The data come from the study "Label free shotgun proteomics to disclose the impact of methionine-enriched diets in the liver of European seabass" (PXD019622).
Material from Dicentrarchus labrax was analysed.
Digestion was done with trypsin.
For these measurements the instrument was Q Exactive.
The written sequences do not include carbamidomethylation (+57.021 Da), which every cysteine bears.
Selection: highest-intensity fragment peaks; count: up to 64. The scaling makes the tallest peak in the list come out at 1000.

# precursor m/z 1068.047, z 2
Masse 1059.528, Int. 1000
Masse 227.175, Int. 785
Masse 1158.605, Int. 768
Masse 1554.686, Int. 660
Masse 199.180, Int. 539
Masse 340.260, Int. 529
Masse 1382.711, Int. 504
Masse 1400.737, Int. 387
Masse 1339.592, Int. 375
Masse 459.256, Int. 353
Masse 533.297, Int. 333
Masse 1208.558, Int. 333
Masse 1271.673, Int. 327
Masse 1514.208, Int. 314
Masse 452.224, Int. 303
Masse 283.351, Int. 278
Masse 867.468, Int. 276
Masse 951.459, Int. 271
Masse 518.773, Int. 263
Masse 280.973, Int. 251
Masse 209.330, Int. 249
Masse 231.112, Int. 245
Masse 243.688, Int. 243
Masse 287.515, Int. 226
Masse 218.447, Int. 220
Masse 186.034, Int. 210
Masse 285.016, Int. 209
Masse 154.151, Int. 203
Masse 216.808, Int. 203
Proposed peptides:
1. LLLLQSQMEQLQEENYR (confidence 0.90)
Calculated mass: 2134.0729 Da; Share of listed intensity explained: 44%; Backbone bonds with an ion: 7 of 16; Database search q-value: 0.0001; Source protein: Hook microtubule tethering protein 2 (HOOK2, A0A8C4II99); Protein's organism: Dicentrarchus labrax; Observed mass: 2134.079 Da; Residues the ladder does not order: L4-Q5, S6-Q7, E9-Q10, L11-E14, N15-R17
Ions assigned:
Masse 1059.528, Int. 1000 prec-NH3²⁺
Masse 227.175, Int. 785 b(2)
Masse 1158.605, Int. 768 ?
Masse 1554.686, Int. 660 y(12)
Masse 199.180, Int. 539 a(2)
Masse 340.260, Int. 529 b(3)
Masse 1382.711, Int. 504 ?
Masse 1400.737, Int. 387 ?
Masse 1339.592, Int. 375 y(10)
Masse 459.256, Int. 353 ?
Masse 533.297, Int. 333 ?
Masse 1208.558, Int. 333 y(9)
Masse 1271.673, Int. 327 ?
Masse 1514.208, Int. 314 ?
Masse 452.224, Int. 303 y(3)
Masse 283.351, Int. 278 ?
Masse 867.468, Int. 276 ?
Masse 951.459, Int. 271 y(7)
Masse 518.773, Int. 263 ?
Masse 280.973, Int. 251 ?
Masse 209.330, Int. 249 ?
Masse 231.112, Int. 245 ?
Masse 243.688, Int. 243 ?
Masse 287.515, Int. 226 ?
Masse 218.447, Int. 220 ?
Masse 186.034, Int. 210 ?
Masse 285.016, Int. 209 ?
Masse 154.151, Int. 203 ?
Masse 216.808, Int. 203 ?